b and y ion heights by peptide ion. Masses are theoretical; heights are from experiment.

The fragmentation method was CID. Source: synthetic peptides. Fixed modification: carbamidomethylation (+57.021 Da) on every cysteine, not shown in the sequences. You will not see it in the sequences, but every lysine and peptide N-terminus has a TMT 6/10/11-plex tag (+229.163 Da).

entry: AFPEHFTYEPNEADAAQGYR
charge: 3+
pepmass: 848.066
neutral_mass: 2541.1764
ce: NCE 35
masses: [301.21, 390.69, 395.20, 406.22, 426.20, 448.28, 479.75, 490.73, 523.26, 530.28, 545.33, 547.75, 594.30, 596.27, 611.81, 660.79, 665.34, 674.37, 676.33, 724.86, 742.33, 780.36, 781.88, 792.85, 811.43, 866.38, 881.92, 934.91, 939.43, 958.50, 974.95, 980.44, 999.43, 1010.47, 1059.55, 1074.50, 1094.49, 1103.01, 1121.50, 1184.54, 1191.54, 1222.61, 1320.58, 1351.65, 1448.70, 1483.64, 1584.69, 1731.76]
heights: [3, 1, 4, 34, 1, 7, 14, 4, 5, 14, 5, 2, 51, 12, 9, 8, 15, 18, 100, 6, 5, 11, 6, 7, 15, 1, 6, 6, 16, 6, 6, 3, 2, 4, 4, 5, 7, 2, 2, 3, 68, 15, 14, 11, 2, 5, 5, 1]
label: ["b1", "y7²⁺", "y3", "b5²⁺", "y8²⁺", "b2", "b6²⁺", "y9²⁺", "y4", "b7²⁺", "b3", "y10²⁺", "y5", "y11²⁺", "b8²⁺", "y12²⁺", "y6", "b4", "b9²⁺", "b10²⁺", "y13²⁺", "y7", "b11²⁺", "y14²⁺", "b5", "y15²⁺", "b13²⁺", "y16²⁺", "b14²⁺", "b6", "b15²⁺", "y9", "y17²⁺", "b16²⁺", "b7", "b17²⁺", "y10", "b18²⁺", "y19²⁺", "b19²⁺", "y11", "b8", "y12", "b9", "b10", "y13", "y14", "y15"]

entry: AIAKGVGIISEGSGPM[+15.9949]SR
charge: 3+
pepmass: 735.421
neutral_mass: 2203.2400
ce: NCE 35
masses: [450.31, 485.33, 499.84, 528.35, 584.89, 641.44, 684.95, 707.31, 749.47, 777.98, 821.50, 850.01, 923.39, 952.53, 972.06, 1036.47]
heights: [17, 17, 50, 67, 100, 67, 50, 33, 50, 17, 33, 33, 33, 17, 17, 17]
label: ["b5²⁺", "b3", "b6²⁺", "b7²⁺", "b8²⁺", "b9²⁺", "b10²⁺", "y7", "b11²⁺", "b12²⁺", "b13²⁺", "b14²⁺", "y9", "y17²⁺", "b16²⁺", "y10"]

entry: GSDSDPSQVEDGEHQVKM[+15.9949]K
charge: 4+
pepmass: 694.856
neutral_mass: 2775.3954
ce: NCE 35
masses: [374.22, 376.28, 415.59, 440.79, 458.60, 477.61, 489.25, 490.32, 515.95, 523.31, 554.35, 558.97, 576.28, 591.99, 622.88, 634.68, 663.69, 696.04, 715.91, 752.04, 763.39, 773.43, 788.36, 801.73, 835.36, 837.95, 875.39, 887.48, 899.39, 948.92, 951.51, 995.03, 1003.45, 1043.55, 1102.52, 1231.56, 1346.59, 1532.66]
heights: [5, 5, 16, 11, 19, 43, 62, 30, 14, 11, 24, 11, 14, 22, 38, 5, 11, 3, 43, 14, 14, 51, 3, 5, 11, 100, 24, 62, 11, 11, 11, 8, 22, 3, 5, 5, 11, 3]
label: ["b2", "y1", "y6³⁺", "y3²⁺", "y7³⁺", "y8³⁺", "b3", "y4²⁺", "y9³⁺", "y2", "y5²⁺", "y10³⁺", "b4", "y11³⁺", "y6²⁺", "y12³⁺", "y13³⁺", "y14³⁺", "y8²⁺", "b17³⁺", "y16³⁺", "y9²⁺", "b6", "y17³⁺", "b14²⁺", "y10²⁺", "b7", "y11²⁺", "b15²⁺", "b16²⁺", "y12²⁺", "y13²⁺", "b8", "y14²⁺", "b9", "b10", "b11", "b13"]

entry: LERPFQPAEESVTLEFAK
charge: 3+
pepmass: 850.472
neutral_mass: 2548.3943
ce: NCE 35
masses: [297.69, 343.25, 376.28, 436.76, 447.31, 472.30, 500.79, 549.32, 562.33, 584.84, 594.38, 628.40, 649.36, 691.37, 713.88, 723.42, 725.45, 757.40, 775.42, 806.93, 836.51, 839.45, 857.45, 872.52, 914.00, 937.56, 961.51, 978.52, 1000.58, 1036.62, 1039.56, 1052.05, 1087.57, 1097.63, 1104.08, 1123.66, 1168.67, 1252.70, 1297.71, 1381.74, 1426.75, 1513.78, 1549.83, 1612.85]
heights: [2, 3, 25, 1, 27, 4, 6, 3, 1, 7, 56, 5, 14, 1, 31, 54, 3, 32, 3, 61, 36, 4, 24, 3, 26, 36, 1, 100, 12, 5, 5, 34, 19, 2, 5, 8, 2, 6, 2, 1, 2, 2, 2, 4]
label: ["y3²⁺", "b1", "y1", "b5²⁺", "y2", "b2", "b6²⁺", "b7²⁺", "y8²⁺", "b8²⁺", "y3", "b3", "b9²⁺", "y10²⁺", "b10²⁺", "y4", "b4", "b11²⁺", "y12²⁺", "b12²⁺", "y5", "y13²⁺", "b13²⁺", "b5", "b14²⁺", "y6", "y15²⁺", "b15²⁺", "b6", "y7", "y16²⁺", "b16²⁺", "b17²⁺", "b7", "y17²⁺", "y8", "b8", "y9", "b9", "y10", "b10", "b11", "y12", "b12"]

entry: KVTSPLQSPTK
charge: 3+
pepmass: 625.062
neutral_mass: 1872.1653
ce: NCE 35
masses: [287.69, 294.22, 331.21, 343.75, 376.28, 394.28, 437.79, 477.32, 486.32, 500.31, 542.86, 543.82, 574.38, 587.43, 606.89, 643.88, 650.41, 661.41, 686.50, 698.93, 749.46, 787.54, 789.47, 874.58, 902.55, 999.60, 1084.71, 1086.64, 1187.68, 1212.77, 1299.80]
heights: [11, 4, 2, 6, 14, 16, 33, 17, 4, 8, 55, 19, 99, 5, 100, 4, 58, 71, 3, 1, 4, 6, 20, 17, 4, 9, 12, 3, 1, 4, 4]
label: ["y3²⁺", "b1²⁺", "y4²⁺", "b2²⁺", "y1", "b3²⁺", "b4²⁺", "y2", "b5²⁺", "y7²⁺", "b6²⁺", "y8²⁺", "y3", "b1", "b7²⁺", "y10²⁺", "b8²⁺", "y4", "b2", "b9²⁺", "b10²⁺", "b3", "y5", "b4", "y6", "y7", "b6", "y8", "y9", "b7", "b8"]

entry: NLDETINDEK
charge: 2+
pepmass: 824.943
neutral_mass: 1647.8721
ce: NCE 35
masses: [344.21, 376.28, 457.30, 474.76, 505.32, 572.32, 620.35, 701.37, 734.39, 802.41, 847.47, 915.50, 948.52, 1029.54, 1077.56, 1144.57, 1192.59, 1273.61, 1305.67]
heights: [18, 21, 15, 3, 96, 96, 12, 26, 29, 34, 15, 17, 30, 10, 72, 100, 26, 20, 13]
label: ["b1", "y1", "b2", "y6²⁺", "y2", "b3", "y3", "b4", "y4", "b5", "y5", "b6", "y6", "b7", "y7", "b8", "y8", "b9", "y9"]

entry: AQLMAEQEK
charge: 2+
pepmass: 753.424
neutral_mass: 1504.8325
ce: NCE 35
masses: [301.21, 376.28, 429.27, 482.75, 505.32, 542.35, 603.32, 633.38, 673.39, 762.42, 833.46, 873.47, 964.50, 1001.53, 1077.58, 1130.57, 1205.64]
heights: [32, 73, 67, 2, 25, 70, 3, 81, 100, 29, 87, 72, 88, 26, 54, 68, 38]
label: ["b1", "y1", "b2", "y6²⁺", "y2", "b3", "y8²⁺", "y3", "b4", "y4", "y5", "b6", "y6", "b7", "y7", "b8", "y8"]

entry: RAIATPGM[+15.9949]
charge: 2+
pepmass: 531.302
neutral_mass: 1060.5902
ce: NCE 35
masses: [166.05, 223.07, 320.13, 321.22, 371.74, 386.27, 420.27, 421.18, 448.78, 457.31, 492.21, 570.39, 605.30, 641.43, 676.33, 742.48, 839.53, 896.55]
heights: [26, 12, 64, 9, 25, 6, 11, 18, 62, 100, 18, 11, 4, 28, 4, 69, 5, 28]
label: ["y1", "y2", "y3", "b4²⁺", "b5²⁺", "b1", "b6²⁺", "y4", "b7²⁺", "b2", "y5", "b3", "y6", "b4", "y7", "b5", "b6", "b7"]

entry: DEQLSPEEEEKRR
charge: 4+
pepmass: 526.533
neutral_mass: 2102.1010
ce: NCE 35
masses: [175.12, 230.16, 273.18, 316.19, 345.20, 359.21, 402.22, 409.26, 434.57, 463.58, 474.24, 501.28, 538.31, 543.96, 586.98, 602.30, 651.35, 688.48, 694.87, 715.38, 751.41, 802.41, 1028.51]
heights: [2, 2, 4, 5, 6, 9, 3, 2, 64, 27, 10, 5, 10, 2, 2, 51, 100, 1, 28, 20, 6, 13, 1]
label: ["y1", "y3³⁺", "y4³⁺", "y5³⁺", "b1", "y6³⁺", "y7³⁺", "y4²⁺", "y8³⁺", "y9³⁺", "b2", "y10³⁺", "y6²⁺", "y11³⁺", "y12³⁺", "b3", "y8²⁺", "y3", "y9²⁺", "b4", "y10²⁺", "b5", "b7"]

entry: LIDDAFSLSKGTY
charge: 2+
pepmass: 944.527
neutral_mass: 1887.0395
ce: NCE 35
masses: [343.25, 456.34, 571.37, 686.39, 697.41, 716.86, 757.43, 773.40, 774.96, 784.44, 803.47, 853.99, 897.52, 904.50, 984.56, 991.53, 1104.61, 1131.62, 1191.65, 1202.66, 1317.69, 1432.72, 1545.80]
heights: [17, 14, 67, 100, 13, 1, 21, 1, 39, 32, 27, 38, 15, 24, 29, 14, 9, 21, 7, 73, 54, 16, 16]
label: ["b1", "b2", "b3", "b4", "y4", "y11²⁺", "b5", "y12²⁺", "b10²⁺", "y5", "b11²⁺", "b12²⁺", "y6", "b6", "y7", "b7", "b8", "y8", "b9", "y9", "y10", "y11", "y12"]

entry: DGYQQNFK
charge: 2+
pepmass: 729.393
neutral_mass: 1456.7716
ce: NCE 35
masses: [345.20, 376.28, 402.22, 523.34, 565.28, 637.39, 693.34, 765.45, 821.40, 893.50, 935.44, 1056.57, 1082.51, 1113.59]
heights: [59, 10, 1, 7, 3, 7, 7, 6, 4, 4, 6, 2, 6, 100]
label: ["b1", "y1", "b2", "y2", "b3", "y3", "b4", "y4", "b5", "y5", "b6", "y6", "b7", "y7"]

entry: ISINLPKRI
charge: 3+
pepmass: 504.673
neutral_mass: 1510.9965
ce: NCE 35
masses: [288.20, 343.25, 371.76, 428.30, 430.29, 485.32, 541.87, 543.37, 585.38, 612.91, 657.41, 742.51, 770.50, 855.60]
heights: [4, 21, 15, 13, 23, 25, 15, 29, 100, 31, 88, 17, 23, 2]
label: ["y2", "b1", "y4²⁺", "y5²⁺", "b2", "y6²⁺", "y7²⁺", "b3", "y8²⁺", "b7²⁺", "b4", "y4", "b5", "y5"]